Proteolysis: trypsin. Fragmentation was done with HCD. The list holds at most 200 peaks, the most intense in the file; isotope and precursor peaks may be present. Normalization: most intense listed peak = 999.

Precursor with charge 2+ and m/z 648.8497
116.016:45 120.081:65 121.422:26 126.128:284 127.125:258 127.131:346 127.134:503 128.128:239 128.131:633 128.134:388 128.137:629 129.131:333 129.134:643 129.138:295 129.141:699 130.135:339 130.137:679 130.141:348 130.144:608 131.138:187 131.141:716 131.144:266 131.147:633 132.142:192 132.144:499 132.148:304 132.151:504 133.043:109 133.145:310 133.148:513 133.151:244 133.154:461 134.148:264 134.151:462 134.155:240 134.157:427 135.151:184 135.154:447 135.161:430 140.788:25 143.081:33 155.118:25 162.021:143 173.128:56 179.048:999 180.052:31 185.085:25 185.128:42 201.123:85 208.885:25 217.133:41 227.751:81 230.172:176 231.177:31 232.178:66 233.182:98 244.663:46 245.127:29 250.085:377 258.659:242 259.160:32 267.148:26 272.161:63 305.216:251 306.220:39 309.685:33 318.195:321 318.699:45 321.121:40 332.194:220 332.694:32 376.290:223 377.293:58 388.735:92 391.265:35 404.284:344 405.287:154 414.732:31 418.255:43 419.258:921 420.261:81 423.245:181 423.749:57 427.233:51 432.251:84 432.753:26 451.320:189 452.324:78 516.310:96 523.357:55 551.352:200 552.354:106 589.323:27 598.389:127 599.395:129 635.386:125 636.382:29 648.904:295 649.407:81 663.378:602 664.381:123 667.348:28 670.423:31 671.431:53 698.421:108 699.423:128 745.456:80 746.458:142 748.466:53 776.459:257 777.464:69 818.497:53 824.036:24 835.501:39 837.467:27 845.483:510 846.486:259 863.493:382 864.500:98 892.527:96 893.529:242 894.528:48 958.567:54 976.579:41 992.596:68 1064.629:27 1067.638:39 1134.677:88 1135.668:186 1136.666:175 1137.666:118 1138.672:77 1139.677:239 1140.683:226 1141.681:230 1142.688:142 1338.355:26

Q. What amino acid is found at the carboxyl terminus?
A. Cysteine (C)

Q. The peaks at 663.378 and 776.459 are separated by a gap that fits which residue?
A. The gap equals 113.081 and corresponds to leucine or isoleucine (L/I), which has a residue mass of 113.084.

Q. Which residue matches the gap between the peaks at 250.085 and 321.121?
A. With a residue mass of 71.037, alanine (A) matches the gap of 71.036.

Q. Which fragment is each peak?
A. y1 +C(cam) = 179.048 | y2 +A = 250.085 | y3 +A = 321.121 | b1 +(tmtpro)-N = 419.258 | b2 +P = 516.310 | b3 +F = 663.378 | b4 +L = 776.459 | b5 +S = 863.493 | b6 +L = 976.579 | b5-H2O = 845.483 | b6-H2O = 958.567 | a1 = 391.265 | a3 = 635.386 | a4 = 748.466 | a5 = 835.501 | int(AA) = 143.081 | int(LS-CO) = 173.128 | int(LA) = 185.128 | int(LS) = 201.123 | int(PF-CO) = 217.133 | int(PF) = 245.127 | int(SLA) = 272.161 | imm(F) = 120.081 | imm(C(cam)) = 133.043 | whole tag = 305.216 | reporter ion = 126.128 | reporter ion = 127.125 | reporter ion = 127.131 | reporter ion = 127.134 | reporter ion = 128.128 | reporter ion = 128.131 | reporter ion = 128.134 | reporter ion = 128.137 | reporter ion = 129.131 | reporter ion = 129.134 | reporter ion = 129.138 | reporter ion = 129.141 | reporter ion = 130.135 | reporter ion = 130.137 | reporter ion = 130.141 | reporter ion = 130.144 | reporter ion = 131.138 | reporter ion = 131.141 | reporter ion = 131.144 | reporter ion = 131.147 | reporter ion = 132.142 | reporter ion = 132.144 | reporter ion = 132.148 | reporter ion = 132.151 | reporter ion = 133.145 | reporter ion = 133.148 | reporter ion = 133.151 | reporter ion = 133.154 | reporter ion = 134.148 | reporter ion = 134.151 | reporter ion = 134.155 | reporter ion = 134.157 | reporter ion = 135.151 | reporter ion = 135.154 | reporter ion = 135.161 | y1 13C = 180.052 | whole tag 13C = 306.220 | b1 13C = 420.261 | b3 13C = 664.381 | b4 13C = 777.464 | b5-H2O 13C = 846.486 | b5 13C = 864.500

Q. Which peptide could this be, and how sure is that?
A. (tmtpro)-NPFLSLAAC(cam) (very high, 99%)

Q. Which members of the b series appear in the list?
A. b1, b2, b3, b4, b5 and b6.